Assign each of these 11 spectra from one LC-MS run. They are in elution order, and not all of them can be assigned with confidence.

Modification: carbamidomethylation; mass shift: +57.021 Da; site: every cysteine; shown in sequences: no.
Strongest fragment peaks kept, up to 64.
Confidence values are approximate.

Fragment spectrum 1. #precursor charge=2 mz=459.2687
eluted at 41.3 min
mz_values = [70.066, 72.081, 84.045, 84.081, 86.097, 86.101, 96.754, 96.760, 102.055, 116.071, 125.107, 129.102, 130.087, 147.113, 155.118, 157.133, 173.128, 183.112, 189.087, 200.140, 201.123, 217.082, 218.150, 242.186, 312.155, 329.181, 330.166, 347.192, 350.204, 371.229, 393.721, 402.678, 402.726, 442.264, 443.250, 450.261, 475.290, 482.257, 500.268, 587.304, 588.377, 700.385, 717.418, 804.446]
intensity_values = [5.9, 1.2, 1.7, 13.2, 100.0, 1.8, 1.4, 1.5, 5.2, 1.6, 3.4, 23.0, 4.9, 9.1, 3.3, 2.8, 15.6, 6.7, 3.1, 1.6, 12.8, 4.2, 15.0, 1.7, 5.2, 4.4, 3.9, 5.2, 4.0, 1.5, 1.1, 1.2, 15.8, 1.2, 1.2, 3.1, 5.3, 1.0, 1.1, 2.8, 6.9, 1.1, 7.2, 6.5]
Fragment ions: 147.113 [y1], 218.150 [y2], 588.377 [y5], 717.418 [y6], 804.446 [y7], 402.726 [y7++], 201.123 [b2], 330.166 [b3], 700.385 [b6], 129.102 [y1-H2O], 130.087 [y1-NH3], 200.140 [y2-H2O], 350.204 [y6-H2O++], 393.721 [y7-H2O++], 183.112 [b2-H2O], 312.155 [b3-H2O], 173.128 [a2], 450.261 [parent-H2O++], 189.087 [int SE-CO], 217.082 [int SE], 242.186 [int LK], 371.229 [int ELK], 442.264 [int ELKA], 500.268 [int EELK], 84.045 [E-H2O immonium], 84.081 [K-NH3 immonium], 86.097 [L/I immonium], 102.055 [E immonium]
Ranked matches:
#1 ISEELKAK, 65%
#2 LSKEELAK, 5%
More than one sequence is compatible with the scan.

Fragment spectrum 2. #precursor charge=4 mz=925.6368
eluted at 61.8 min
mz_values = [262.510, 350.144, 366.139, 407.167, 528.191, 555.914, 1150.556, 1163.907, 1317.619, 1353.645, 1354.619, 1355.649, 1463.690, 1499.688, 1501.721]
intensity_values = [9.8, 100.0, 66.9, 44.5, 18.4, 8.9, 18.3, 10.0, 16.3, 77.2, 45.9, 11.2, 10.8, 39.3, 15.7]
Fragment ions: none made
Ranked matches: unassigned

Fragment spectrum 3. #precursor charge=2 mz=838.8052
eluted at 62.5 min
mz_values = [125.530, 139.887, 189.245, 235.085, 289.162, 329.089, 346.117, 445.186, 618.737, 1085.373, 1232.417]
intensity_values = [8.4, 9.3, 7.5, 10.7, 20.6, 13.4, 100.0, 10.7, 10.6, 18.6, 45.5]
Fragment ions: 289.162 [y2], 1232.417 [y9], 346.117 [b3], 445.186 [b4], 329.089 [b3-NH3]
Ranked matches:
#1 CGQVFCNSCCDNR, 90%
Precursor mass error: -0.1 ppm; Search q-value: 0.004; Residues whose order the peaks leave open: C1-Q3, F5-D11, N12-R13

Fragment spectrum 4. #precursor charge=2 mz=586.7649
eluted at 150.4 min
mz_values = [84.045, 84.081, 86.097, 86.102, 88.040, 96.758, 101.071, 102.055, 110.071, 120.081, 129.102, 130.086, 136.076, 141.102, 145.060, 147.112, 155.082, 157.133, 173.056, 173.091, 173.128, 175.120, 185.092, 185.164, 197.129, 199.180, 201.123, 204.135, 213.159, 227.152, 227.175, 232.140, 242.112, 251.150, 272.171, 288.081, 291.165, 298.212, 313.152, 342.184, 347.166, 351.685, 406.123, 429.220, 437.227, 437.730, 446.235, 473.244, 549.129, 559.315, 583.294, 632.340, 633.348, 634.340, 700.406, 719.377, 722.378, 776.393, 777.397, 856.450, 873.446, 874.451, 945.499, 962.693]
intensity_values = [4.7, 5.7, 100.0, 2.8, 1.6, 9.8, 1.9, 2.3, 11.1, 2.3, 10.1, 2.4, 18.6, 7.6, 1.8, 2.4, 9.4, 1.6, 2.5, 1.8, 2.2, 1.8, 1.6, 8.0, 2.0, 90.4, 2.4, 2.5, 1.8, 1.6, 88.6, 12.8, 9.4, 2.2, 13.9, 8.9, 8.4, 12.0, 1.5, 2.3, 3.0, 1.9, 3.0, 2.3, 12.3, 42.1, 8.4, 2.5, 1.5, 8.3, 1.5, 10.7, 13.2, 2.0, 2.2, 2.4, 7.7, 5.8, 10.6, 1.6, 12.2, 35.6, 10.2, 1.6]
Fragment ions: none made
Ranked matches: unidentified
Seems to contain ions of: ILAPGSPMISGK, charge 2, m/z 585.83; its peaks: 147.112 [y1], 204.135 [y2], 227.175 [b2], 291.165 [y3], 298.212 [b3], 632.340 [y6], 719.377 [y7], 776.393 [y8], 873.446 [y9]

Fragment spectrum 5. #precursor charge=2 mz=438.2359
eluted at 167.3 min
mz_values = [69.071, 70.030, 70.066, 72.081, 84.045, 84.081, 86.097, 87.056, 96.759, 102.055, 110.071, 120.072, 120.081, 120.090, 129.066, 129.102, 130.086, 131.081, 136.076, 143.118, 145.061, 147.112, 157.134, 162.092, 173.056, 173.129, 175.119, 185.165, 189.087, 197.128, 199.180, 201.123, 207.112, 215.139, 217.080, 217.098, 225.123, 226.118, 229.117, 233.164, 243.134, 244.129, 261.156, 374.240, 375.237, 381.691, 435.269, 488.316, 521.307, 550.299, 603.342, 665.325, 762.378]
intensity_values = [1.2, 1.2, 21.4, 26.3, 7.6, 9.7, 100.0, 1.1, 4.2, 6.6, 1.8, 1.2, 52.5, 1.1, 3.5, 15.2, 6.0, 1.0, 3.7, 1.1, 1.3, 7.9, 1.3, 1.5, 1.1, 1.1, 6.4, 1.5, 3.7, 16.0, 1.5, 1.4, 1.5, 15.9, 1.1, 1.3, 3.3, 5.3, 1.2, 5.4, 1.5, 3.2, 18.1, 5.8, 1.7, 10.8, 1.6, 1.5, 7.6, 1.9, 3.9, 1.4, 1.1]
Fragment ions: 175.119 [y1], 435.269 [y3], 550.299 [y4], 665.325 [y5], 762.378 [y6], 381.691 [y6++], 70.066 [P immonium], 86.097 [L/I immonium], 120.081 [F immonium]
Ranked matches:
#1 LPDDFLR, 70%
#2 GDVASAINK picked at isotope +1, 10%
More than one sequence is compatible with the scan.

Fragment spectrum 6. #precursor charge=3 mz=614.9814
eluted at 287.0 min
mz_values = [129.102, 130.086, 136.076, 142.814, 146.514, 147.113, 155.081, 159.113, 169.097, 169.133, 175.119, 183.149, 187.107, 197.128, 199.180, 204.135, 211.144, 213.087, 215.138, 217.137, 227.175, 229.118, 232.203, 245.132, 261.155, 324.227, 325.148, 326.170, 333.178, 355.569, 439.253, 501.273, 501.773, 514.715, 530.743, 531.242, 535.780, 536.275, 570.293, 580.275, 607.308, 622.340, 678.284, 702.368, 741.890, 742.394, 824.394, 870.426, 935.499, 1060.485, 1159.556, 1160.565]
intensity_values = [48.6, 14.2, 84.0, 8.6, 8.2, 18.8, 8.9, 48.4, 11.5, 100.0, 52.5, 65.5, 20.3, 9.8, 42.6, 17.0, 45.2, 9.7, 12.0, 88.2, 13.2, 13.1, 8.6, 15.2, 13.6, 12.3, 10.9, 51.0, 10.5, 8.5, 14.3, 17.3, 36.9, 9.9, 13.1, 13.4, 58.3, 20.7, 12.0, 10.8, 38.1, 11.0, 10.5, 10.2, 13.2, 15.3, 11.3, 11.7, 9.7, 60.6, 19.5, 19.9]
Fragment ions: none made
Ranked matches: unknown

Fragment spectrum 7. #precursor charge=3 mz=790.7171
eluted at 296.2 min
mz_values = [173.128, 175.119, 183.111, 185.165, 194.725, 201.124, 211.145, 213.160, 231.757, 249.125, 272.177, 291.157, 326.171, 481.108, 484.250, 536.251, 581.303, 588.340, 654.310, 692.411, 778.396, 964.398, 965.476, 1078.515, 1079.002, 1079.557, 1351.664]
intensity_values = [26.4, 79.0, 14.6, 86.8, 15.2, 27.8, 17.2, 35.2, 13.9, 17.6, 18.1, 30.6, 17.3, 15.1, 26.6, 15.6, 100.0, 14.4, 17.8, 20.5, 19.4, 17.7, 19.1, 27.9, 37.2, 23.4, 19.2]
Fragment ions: none made
Ranked matches: unassigned

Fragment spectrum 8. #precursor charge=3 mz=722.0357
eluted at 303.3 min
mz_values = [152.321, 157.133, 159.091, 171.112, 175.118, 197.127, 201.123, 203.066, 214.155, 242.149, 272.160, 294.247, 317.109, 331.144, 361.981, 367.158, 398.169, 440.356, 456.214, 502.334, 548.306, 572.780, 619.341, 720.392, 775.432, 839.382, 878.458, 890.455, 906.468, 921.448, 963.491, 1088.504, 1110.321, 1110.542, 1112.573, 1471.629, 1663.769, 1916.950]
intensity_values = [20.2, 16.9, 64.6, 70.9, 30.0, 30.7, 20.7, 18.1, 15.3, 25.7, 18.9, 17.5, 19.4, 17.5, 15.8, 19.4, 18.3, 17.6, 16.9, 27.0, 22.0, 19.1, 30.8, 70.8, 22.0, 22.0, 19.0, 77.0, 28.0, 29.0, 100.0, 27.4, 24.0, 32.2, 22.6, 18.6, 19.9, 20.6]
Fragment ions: none made
Ranked matches: none found

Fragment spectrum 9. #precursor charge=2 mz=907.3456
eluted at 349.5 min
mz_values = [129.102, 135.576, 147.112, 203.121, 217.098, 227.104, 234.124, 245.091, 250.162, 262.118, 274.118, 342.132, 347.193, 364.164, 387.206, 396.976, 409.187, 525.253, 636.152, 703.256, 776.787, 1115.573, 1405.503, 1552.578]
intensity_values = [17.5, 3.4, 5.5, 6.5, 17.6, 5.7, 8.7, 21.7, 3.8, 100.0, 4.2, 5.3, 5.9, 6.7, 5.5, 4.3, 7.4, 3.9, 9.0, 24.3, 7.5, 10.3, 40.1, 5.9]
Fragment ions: none made
Ranked matches: unassigned

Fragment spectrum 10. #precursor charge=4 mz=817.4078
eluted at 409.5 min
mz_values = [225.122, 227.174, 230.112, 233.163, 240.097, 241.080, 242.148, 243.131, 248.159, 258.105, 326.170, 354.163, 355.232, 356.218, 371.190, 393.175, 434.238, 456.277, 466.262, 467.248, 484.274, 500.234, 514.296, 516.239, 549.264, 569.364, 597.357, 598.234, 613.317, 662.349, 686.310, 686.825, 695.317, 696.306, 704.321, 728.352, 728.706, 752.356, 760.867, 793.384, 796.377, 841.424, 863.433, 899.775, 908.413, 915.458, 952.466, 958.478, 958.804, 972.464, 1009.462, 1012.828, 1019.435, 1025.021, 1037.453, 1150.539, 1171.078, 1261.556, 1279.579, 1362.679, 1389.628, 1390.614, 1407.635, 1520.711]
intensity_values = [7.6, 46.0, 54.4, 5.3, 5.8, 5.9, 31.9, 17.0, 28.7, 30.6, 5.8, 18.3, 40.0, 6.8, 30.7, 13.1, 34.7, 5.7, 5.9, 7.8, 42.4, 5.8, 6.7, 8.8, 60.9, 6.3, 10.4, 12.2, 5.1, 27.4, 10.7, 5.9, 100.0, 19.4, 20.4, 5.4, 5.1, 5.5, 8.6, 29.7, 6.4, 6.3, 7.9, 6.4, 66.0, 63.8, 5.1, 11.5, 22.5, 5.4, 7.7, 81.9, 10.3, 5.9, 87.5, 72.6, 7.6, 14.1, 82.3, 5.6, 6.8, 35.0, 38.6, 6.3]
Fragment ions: none made
Ranked matches: no confident match

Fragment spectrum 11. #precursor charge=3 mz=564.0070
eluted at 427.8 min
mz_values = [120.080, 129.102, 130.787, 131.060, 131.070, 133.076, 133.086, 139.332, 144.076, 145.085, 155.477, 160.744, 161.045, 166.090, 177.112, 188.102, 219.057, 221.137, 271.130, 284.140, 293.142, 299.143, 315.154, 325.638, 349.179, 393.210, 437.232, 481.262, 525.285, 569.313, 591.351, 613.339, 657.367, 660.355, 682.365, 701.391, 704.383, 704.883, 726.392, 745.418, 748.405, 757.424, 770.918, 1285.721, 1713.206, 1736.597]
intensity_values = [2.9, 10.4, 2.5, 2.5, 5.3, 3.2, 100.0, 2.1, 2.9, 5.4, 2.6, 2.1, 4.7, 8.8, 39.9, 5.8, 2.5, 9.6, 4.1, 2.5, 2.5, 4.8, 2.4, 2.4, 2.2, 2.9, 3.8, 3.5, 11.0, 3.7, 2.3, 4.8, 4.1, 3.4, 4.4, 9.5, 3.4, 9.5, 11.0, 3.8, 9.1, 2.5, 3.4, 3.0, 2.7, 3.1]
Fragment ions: none made
Ranked matches: none found

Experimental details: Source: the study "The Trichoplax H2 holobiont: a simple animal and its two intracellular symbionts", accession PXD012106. The sample is from Trichoplax sp. H2. Proteins were proteolysed with trypsin. The peptide ions were fragmented by HCD; the mass spectrometer was Q Exactive.